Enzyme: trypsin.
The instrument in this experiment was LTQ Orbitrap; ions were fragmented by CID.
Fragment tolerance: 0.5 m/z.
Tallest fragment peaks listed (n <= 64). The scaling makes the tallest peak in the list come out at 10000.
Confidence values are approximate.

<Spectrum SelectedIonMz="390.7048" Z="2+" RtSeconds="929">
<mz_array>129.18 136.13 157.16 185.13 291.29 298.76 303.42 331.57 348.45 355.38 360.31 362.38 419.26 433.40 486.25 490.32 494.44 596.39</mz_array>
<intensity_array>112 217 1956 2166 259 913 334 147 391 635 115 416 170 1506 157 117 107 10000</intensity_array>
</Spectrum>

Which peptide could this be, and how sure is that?
1) ALYAAGSK: 0.99

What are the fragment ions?
136.13: Y immonium
157.16: a2
185.13: b2
291.29: y3
298.76: y6++
348.45: b3
355.38: y7++
362.38: y4
433.40: y5
490.32: b5
596.39: y6

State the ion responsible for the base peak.
Peak at m/z 596.39, assigned y6: the last 6 residues (YAAGSK), charge 1+.

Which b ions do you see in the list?
b2, b3 and b5.

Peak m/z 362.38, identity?
The peak at m/z 362.38 is assigned to y4, which represents the last 4 residues (AGSK), charge 1+.

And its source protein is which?
Complement C4-A (C4A, P0C0L4), residues 607 to 614 (not unique: other genes encoding it, 1).